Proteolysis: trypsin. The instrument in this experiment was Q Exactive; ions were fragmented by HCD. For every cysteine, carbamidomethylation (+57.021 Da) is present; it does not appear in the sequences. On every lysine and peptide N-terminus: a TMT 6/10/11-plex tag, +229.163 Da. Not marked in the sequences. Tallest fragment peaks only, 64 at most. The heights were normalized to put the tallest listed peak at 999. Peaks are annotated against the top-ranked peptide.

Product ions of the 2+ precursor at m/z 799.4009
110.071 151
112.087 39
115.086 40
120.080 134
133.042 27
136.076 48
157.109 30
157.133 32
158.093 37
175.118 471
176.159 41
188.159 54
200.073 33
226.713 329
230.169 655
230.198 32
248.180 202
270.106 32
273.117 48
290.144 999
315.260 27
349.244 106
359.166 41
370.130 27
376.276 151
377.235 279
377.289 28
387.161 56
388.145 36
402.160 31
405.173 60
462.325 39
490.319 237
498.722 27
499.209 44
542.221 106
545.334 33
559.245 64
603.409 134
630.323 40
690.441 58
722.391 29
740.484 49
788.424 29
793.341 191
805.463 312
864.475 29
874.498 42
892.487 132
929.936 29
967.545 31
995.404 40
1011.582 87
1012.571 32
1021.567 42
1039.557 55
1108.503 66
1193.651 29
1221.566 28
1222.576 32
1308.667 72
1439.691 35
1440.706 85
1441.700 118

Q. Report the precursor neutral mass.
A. The calculation (m/z − 1.00728) × 2 returns 1596.787 Da.

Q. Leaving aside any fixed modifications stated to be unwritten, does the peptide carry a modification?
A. Yes. Mods: deamidation on N10.

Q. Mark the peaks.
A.
175.118: y_1
290.144: y_2
405.173: y_3
559.245: y_5
793.341: y_7
995.404: y_9
1108.503: y_10
1221.566: y_11
377.235: b_1
490.319: b_2
603.409: b_3
690.441: b_4
805.463: b_5
892.487: b_6
1039.557: b_7
1193.651: b_9
1308.667: b_10
157.109: y_1-H2O
158.093: y_1-NH3
273.117: y_2-NH3
387.161: y_3-H2O
388.145: y_3-NH3
542.221: y_5-NH3
874.498: b_6-H2O
1021.567: b_7-H2O
349.244: a_1
462.325: a_2
270.106: int. PGN(+0.98)
112.087: immonium R-NH3
120.080: immonium F
230.169: tag ion
1222.576: y_11 iso1

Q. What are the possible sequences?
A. FLLSDSFPGN(+0.98)DR
Confidence: 99%

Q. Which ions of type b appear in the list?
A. b1, b2, b3, b4, b5, b6, b7, b9 and b10.

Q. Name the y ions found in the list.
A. y1, y2, y3, y5, y7, y9, y10 and y11.

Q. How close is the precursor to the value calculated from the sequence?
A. -7.1 ppm, based on a calculated m/z of 799.4066.

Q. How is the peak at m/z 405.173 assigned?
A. The annotation at m/z 405.173 is y_3, which stands for the last 3 residues (NDR), charge 1+.